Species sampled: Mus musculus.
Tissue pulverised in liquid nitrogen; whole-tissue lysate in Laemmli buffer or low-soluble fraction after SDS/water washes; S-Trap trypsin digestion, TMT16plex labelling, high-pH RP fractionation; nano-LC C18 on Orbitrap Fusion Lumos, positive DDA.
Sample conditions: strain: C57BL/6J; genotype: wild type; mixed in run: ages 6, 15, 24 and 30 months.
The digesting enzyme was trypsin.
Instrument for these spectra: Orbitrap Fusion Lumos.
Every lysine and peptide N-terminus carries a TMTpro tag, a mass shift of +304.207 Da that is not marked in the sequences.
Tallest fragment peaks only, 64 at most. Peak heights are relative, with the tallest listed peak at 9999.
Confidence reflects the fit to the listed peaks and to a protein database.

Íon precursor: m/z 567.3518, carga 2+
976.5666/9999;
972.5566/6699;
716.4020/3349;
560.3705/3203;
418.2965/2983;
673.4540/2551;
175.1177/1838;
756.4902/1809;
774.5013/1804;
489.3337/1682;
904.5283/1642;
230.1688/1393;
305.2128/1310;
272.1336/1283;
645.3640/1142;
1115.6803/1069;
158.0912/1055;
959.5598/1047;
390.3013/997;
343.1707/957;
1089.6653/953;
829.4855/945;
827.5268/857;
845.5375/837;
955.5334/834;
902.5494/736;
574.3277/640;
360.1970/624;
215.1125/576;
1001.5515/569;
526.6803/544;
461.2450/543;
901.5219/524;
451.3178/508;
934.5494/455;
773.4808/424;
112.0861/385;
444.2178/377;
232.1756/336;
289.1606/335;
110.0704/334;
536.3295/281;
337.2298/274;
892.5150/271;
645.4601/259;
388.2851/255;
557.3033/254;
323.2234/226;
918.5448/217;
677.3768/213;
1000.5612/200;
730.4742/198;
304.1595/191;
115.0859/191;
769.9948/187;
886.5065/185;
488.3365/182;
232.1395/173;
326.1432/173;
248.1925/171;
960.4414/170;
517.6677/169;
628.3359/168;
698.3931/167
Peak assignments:
* 175.1177 = y1
* 232.1395 = y2
* 289.1606 = y3
* 360.1970 = y4
* 461.2450 = y5
* 574.3277 = y6
* 645.3640 = y7
* 716.4020 = y8
* 418.2965 = b1
* 489.3337 = b2
* 560.3705 = b3
* 673.4540 = b4
* 774.5013 = b5
* 845.5375 = b6
* 158.0912 = y1-NH3
* 215.1125 = y2-NH3
* 272.1336 = y3-NH3
* 343.1707 = y4-NH3
* 444.2178 = y5-NH3
* 557.3033 = y6-NH3
* 628.3359 = y7-NH3
* 698.3931 = y8-H2O
* 756.4902 = b5-H2O
* 827.5268 = b6-H2O
* 390.3013 = a1
* 645.4601 = a4
* 112.0861 = Imm-R-NH3
* 305.2128 = whole tag
Best candidate: LAALTAGGR (very strong)
PTMs: only the fixed ones; Monoisotopic mass: 1132.6889 Da; Precursor error: +0.1 ppm; Explained intensity: 50%; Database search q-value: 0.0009; Organism: Mus musculus; Observed mass: 1132.689 Da